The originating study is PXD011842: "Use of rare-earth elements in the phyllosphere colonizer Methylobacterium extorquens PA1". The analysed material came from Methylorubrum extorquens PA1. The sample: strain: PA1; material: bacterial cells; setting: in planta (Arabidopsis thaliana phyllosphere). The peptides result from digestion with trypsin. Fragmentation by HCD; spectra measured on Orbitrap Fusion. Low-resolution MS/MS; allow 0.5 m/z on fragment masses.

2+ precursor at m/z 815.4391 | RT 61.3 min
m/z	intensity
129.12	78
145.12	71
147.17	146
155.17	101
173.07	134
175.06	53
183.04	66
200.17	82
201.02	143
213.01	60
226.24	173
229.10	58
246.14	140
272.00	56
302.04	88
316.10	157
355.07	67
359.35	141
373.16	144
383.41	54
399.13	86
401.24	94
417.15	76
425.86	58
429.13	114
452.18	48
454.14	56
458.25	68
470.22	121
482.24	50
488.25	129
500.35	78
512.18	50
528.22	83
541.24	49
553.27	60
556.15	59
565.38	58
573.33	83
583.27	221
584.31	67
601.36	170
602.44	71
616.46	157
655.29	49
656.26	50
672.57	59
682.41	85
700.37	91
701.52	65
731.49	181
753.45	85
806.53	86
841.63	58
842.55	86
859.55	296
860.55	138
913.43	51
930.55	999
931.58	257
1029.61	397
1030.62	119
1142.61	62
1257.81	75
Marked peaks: [(147.17, "y1 +K"), (246.14, "y2 +V"), (359.35, "y3 +I"), (458.25, "y4 +V"), (616.46, "y6 +GT"), (731.49, "y7 +D"), (859.55, "y8 +Q"), (930.55, "y9 +A"), (1029.61, "y10 +V"), (1142.61, "y11 +L"), (1257.81, "y12 +D"), (173.07, "b2 +AT"), (373.16, "b4 +AE"), (488.25, "b5 +D"), (601.36, "b6 +L"), (700.37, "b7 +V"), (129.12, "y1-H2O"), (841.63, "y8-H2O"), (842.55, "y8-NH3"), (155.17, "b2-H2O"), (226.24, "b3-H2O"), (355.07, "b4-H2O"), (470.22, "b5-H2O"), (583.27, "b6-H2O"), (682.41, "b7-H2O"), (753.45, "b8-H2O"), (145.12, "a2"), (573.33, "a6"), (806.53, "precursor-H2O++"), (602.44, "b6 isotope"), (860.55, "y8 isotope"), (931.58, "y9 isotope"), (1030.62, "y10 isotope")]
Shortlist: {"ATAEDLVAQDGTVIVK": "99%"}
Formula: C70H120N18O26
Theoretical neutral mass: 1628.8621 Da
Precursor mass error: +0.9 ppm
Species: Methylorubrum extorquens